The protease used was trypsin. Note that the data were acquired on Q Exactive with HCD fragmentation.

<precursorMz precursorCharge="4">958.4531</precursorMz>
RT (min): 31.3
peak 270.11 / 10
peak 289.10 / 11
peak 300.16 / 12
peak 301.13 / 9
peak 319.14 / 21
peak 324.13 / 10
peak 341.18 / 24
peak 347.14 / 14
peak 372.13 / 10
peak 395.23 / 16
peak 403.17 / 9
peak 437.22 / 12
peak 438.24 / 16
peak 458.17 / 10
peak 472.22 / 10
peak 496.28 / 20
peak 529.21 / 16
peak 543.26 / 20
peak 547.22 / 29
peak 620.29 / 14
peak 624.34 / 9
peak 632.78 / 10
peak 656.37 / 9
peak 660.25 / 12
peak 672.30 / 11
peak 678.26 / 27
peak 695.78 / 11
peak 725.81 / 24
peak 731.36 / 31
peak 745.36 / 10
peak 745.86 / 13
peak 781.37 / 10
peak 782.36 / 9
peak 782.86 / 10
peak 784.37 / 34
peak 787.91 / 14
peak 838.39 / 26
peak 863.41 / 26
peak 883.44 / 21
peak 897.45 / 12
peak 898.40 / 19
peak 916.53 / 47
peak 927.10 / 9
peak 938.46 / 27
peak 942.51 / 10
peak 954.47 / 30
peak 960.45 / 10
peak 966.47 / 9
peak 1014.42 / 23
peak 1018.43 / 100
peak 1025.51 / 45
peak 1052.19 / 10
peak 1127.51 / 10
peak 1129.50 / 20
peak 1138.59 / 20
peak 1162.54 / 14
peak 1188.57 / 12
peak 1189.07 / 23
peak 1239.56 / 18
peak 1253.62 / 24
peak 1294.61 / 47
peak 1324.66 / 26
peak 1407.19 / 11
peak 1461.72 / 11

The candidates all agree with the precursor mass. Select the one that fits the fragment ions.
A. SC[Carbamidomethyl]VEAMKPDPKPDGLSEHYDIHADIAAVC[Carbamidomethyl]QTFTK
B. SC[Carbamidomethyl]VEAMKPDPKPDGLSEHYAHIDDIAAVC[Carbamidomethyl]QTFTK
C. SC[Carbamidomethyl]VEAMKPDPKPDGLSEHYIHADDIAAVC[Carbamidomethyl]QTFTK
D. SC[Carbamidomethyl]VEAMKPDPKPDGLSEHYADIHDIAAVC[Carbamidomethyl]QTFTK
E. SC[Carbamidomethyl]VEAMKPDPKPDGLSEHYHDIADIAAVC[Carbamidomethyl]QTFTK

Best fit: A
Matching b and y ions: 23 for A, 19 for B, 19 for C, 19 for D and 20 for E.

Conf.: 0.99
Fragment annotation:
- internal-PDG, 270.11
- internal-C[Carbamidomethyl]Q, 289.10
- internal-VEA, 300.16
- internal-HY, 301.13
- a_3, 319.14
- internal-HAD, 324.13
- internal-KPD, 341.18
- b_3, 347.14
- y_3, 395.23
- internal-DIHA, 437.22
- internal-KPDP, 438.24
- b_4-H2O, 458.17
- internal-MKPD, 472.22
- y_4, 496.28
- b_5-H2O, 529.21
- b_5, 547.22
- y_5, 624.34
- b_6-H2O, 660.25
- b_6, 678.26
- y_13(2+), 731.36
- y_6, 784.37
- y_14(2+), 787.91
- y_23(3+), 863.41
- y_7, 883.44
- b_24(3+), 898.40
- y_25(3+), 938.46
- y_8, 954.47
- b_9, 1018.43
- y_9, 1025.51
- y_10, 1138.59
- y_21(2+), 1188.57
- y_21(2+) 13C, 1189.07
- y_11, 1253.62
- y_23(2+), 1294.61
- y_12, 1324.66
- y_25(2+), 1407.19
- y_13, 1461.72